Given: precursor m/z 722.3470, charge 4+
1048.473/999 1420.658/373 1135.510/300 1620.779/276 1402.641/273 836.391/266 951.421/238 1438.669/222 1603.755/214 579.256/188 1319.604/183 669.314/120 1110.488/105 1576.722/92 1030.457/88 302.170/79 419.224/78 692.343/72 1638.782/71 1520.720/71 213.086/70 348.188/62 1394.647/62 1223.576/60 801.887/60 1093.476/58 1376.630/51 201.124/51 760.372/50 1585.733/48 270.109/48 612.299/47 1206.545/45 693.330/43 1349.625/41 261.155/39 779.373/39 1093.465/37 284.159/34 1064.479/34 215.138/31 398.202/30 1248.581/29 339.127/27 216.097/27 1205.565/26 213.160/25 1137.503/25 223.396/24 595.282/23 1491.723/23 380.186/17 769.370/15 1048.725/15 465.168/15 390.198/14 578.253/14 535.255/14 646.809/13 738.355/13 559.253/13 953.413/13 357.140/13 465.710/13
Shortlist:
1. QTDHIGHTGYINTVTISPDGSLC[Carbamidomethyl]ASGGK, probability 0.99
Modified residues: carbamidomethylation on C23; Theoretical neutral mass: 2885.3614 Da; Share of listed intensity explained: 79%; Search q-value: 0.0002; From protein: Uncharacterized protein (BJF96_g993, A0A2J8FT54); Protein positions: 185-212; Taxon: Verticillium dahliae; Measured neutral mass: 2885.359 Da
Peak labels: internal TV = 201.124, b2-NH3 = 213.086, internal TI = 215.138, internal NT = 216.097, y3 = 261.155, internal PDG = 270.109, internal TVT-H2O = 284.159, internal TVT = 302.170, y4 = 348.188, internal SPDG = 357.140, y5 = 419.224, b4-NH3 = 465.168, b9-NH3 2+ = 465.710, y12-H2O 2+ = 559.253, b5-NH3 = 578.253, y6 = 579.256, b5 = 595.282, b11 2+ = 612.299, b12 2+ = 669.314, y7 = 692.343, b14-H2O 2+ = 760.372, b14 2+ = 769.370, y8 = 779.373, y9 = 836.391, y10 = 951.421, y11-H2O = 1030.457, y11 = 1048.473, b10-NH3 = 1093.465, b10 = 1110.488, y12 = 1135.510, b11-H2O = 1205.565, b11-NH3 = 1206.545, b11 = 1223.576, y13 = 1248.581, b12-H2O = 1319.604, y14 = 1349.625, b13-H2O = 1420.658, b13 = 1438.669, b14-NH3 = 1520.720, b15-H2O = 1620.779, b15 = 1638.782

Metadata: Sampled organism(s): Verticillium dahliae JR2. Recorded for this sample: strain: JR2; material: mycelium; medium: simulated xylem medium; time: 2 days; extract: GFP pull-down eluate. The protease used was trypsin. Instrument = Q Exactive HF. Fragment peaks have been charge-reduced to 1+ wherever their charge could be determined.